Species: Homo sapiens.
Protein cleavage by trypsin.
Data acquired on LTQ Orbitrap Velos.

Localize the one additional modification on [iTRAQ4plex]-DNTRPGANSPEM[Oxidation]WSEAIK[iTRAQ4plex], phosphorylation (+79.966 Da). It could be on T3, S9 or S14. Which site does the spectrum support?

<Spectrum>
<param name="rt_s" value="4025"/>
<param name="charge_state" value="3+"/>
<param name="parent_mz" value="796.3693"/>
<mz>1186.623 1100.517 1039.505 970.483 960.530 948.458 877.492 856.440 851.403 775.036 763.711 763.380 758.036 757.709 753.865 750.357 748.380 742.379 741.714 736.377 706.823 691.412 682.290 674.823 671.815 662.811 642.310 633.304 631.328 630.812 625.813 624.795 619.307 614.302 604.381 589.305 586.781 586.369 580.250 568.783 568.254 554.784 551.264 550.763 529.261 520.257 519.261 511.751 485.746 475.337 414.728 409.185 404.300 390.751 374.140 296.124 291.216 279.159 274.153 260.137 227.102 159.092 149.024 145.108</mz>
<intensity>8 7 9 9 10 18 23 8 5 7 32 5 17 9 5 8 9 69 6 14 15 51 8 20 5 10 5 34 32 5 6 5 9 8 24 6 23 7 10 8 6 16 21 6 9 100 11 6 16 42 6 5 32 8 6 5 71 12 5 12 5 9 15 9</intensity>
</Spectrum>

Placement on S9 fits b11++ at 682.290, y5+ at 691.412 and y6+ at 877.492; placement on S14 does not. Localization to S9 is in line with b8++ at 485.746, b4+ at 631.328 and b8+ at 970.483; localization to T3 is not. The site turns out to be S9: [iTRAQ4plex]-DNTRPGANS[Phospho]PEM[Oxidation]WSEAIK[iTRAQ4plex].

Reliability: 99%
Peaks accounted for: intact tag at 145.108, imm. W at 159.092, int PE at 227.102, b1+ at 260.137, y1+ at 291.216, int PEM[Oxidation] at 374.140, y2+ at 404.300, y3+ at 475.337, b8++ at 485.746, b9-H3PO4++ at 520.257, b10-H3PO4++ at 568.783, y4-H2O+ at 586.369, y4+ at 604.381, b4-NH3+ at 614.302, y9++ at 625.813, b4+ at 631.328, b11-H3PO4++ at 633.304, b11++ at 682.290, y5+ at 691.412, b12-H3PO4++ at 706.823, precursor-H3PO4+++ at 763.711, precursor-CH4SO+++ at 775.036, b7+ at 856.440, y6+ at 877.492, y7-CH4SO+ at 960.530, b8+ at 970.483, b9-H3PO4+ at 1039.505, y9-CH4SO+ at 1186.623